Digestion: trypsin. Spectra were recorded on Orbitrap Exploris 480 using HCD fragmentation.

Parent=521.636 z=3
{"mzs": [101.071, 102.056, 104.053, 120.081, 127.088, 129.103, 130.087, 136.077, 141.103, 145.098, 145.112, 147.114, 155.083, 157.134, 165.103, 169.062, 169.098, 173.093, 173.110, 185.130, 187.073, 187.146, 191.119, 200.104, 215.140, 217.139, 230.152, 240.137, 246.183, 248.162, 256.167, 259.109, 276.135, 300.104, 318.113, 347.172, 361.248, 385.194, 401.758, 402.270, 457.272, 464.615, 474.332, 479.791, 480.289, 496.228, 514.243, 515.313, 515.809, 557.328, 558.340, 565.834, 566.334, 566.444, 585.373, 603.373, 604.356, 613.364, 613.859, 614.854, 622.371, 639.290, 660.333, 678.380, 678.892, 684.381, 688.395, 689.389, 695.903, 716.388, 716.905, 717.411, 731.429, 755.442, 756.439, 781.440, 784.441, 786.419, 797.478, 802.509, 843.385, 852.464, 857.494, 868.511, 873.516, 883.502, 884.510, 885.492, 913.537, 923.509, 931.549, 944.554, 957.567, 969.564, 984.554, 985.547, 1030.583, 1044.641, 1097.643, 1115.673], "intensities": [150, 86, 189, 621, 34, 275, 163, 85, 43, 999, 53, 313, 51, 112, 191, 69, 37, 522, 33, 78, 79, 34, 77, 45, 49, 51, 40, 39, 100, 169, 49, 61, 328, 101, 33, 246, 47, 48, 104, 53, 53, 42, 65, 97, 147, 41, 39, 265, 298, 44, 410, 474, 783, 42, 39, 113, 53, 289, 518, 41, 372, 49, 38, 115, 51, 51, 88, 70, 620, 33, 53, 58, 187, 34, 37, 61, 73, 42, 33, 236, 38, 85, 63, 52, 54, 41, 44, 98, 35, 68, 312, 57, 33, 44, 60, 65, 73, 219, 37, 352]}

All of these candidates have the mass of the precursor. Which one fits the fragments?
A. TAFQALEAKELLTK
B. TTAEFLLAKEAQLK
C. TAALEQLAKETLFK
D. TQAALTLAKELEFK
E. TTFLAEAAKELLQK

Best fit: A
The counts of b and y ions that match are 15 for A, 3 for B, 4 for C, 2 for D and 2 for E.

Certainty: confident
Assignments:
| m/z | ion |
|---|---|
| 147.114 | y1+ |
| 248.162 | y2+ |
| 361.248 | y3+ |
| 474.332 | y4+ |
| 603.373 | y5+ |
| 802.509 | y7+ |
| 401.758 | y7++ |
| 931.549 | y8+ |
| 1044.641 | y9+ |
| 1115.673 | y10+ |
| 558.340 | y10++ |
| 622.371 | y11++ |
| 695.903 | y12++ |
| 731.429 | y13++ |
| 173.093 | b2+ |
| 129.103 | y1-H2O+ |
| 130.087 | y1-NH3+ |
| 230.152 | y2-H2O+ |
| 913.537 | y8-H2O+ |
| 457.272 | y8-H2O++ |
| 613.364 | y11-H2O++ |
| 613.859 | y11-NH3++ |
| 155.083 | b2-H2O+ |
| 145.098 | a2+ |
| 157.134 | internal AL-CO |
| 185.130 | internal AL |
| 187.146 | internal LT-CO |
| 200.104 | internal QA |
| 215.140 | internal LT |
| 276.135 | internal FQ |
| 347.172 | internal AFQ |
| 101.071 | Q immonium |
| 102.056 | E immonium |
| 120.081 | F immonium |